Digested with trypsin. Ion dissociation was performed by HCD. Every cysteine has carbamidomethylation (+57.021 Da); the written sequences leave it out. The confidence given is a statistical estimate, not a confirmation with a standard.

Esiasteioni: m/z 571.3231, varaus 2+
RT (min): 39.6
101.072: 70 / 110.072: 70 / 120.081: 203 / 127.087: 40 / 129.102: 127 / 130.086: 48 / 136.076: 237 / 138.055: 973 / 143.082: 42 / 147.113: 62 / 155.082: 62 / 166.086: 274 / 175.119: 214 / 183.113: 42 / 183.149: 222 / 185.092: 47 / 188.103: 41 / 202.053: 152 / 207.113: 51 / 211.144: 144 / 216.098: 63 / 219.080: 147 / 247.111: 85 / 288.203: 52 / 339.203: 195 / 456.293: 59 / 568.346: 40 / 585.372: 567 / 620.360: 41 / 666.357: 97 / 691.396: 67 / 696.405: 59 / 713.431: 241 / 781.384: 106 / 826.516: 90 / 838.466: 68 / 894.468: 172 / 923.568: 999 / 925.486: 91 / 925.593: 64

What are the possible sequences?
AM[Oxidation]PLQPSILR (confidence 99%)

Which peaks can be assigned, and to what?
{"y8": 923.568, "y5": 585.372, "y6": 713.431, "y1": 175.119, "internal PLQ": 339.203, "b2": 219.080, "y7": 826.516, "Imm-Q": 101.072, "b2-CH4SO": 155.082, "y6-NH3": 696.405, "y2": 288.203, "y5-NH3": 568.346}

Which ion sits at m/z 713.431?
It is y6 at m/z 713.431: the last 6 residues (QPSILR), charge 1+.